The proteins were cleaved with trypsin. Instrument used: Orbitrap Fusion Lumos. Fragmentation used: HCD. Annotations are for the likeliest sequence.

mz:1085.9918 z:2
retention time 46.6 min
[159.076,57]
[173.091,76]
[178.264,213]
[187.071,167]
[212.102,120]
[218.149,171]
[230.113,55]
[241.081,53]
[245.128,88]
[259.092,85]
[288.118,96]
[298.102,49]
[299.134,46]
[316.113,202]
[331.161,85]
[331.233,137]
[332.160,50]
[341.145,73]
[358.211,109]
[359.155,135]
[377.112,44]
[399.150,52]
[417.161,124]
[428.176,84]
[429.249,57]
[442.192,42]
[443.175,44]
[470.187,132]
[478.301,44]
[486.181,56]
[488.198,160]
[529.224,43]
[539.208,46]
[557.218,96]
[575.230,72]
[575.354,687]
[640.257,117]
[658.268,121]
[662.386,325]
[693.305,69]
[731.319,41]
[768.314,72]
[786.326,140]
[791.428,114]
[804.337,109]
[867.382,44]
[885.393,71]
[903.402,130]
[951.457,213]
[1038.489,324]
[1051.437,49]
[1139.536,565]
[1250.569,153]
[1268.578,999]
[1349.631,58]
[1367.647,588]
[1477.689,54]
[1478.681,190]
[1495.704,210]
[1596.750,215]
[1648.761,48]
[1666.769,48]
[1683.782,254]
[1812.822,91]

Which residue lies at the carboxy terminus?
It is lysine (K).

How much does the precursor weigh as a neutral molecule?
The calculation (m/z − 1.00728) × 2 returns 2169.969 Da.

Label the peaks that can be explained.
218.149 y2; 331.233 y3; 478.301 y4; 575.354 y5; 662.386 y6; 791.428 y7; 951.457 y8; 1038.489 y9; 1139.536 y10; 1268.578 y11; 1367.647 y12; 1495.704 y13; 1596.750 y14; 1683.782 y15; 1812.822 y16; 173.091 b2; 230.113 b3; 359.155 b4; 488.198 b5; 575.230 b6; 804.337 b8; 903.402 b9; 1250.569 y11-H2O; 1349.631 y12-H2O; 1477.689 y13-H2O; 1478.681 y13-NH3; 1666.769 y15-NH3; 212.102 b3-H2O; 341.145 b4-H2O; 470.187 b5-H2O; 557.218 b6-H2O; 658.268 b7-H2O; 786.326 b8-H2O; 885.393 b9-H2O; 331.161 a4; 159.076 int. TG; 187.071 int. GE; 241.081 int. EE-H2O; 245.128 int. PF; 259.092 int. EE; 288.118 int. TGE; 298.102 int. GEE-H2O; 316.113 int. GEE; 332.160 int. SPF; 358.211 int. PFL; 377.112 int. SC(cam)E; 417.161 int. TGEE; 429.249 int. PFLA

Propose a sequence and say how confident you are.
ATGEESTQVETSC(cam)ESPFLAK [high, 99%]

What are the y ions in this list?
y2, y3, y4, y5, y6, y7, y8, y9, y10, y11, y12, y13, y14, y15 and y16.

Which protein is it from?
Microtubule-associated protein (MAP2, A0A8I5R684, Papio anubis), residues 856 to 875.

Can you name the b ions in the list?
b2, b3, b4, b5, b6, b8 and b9.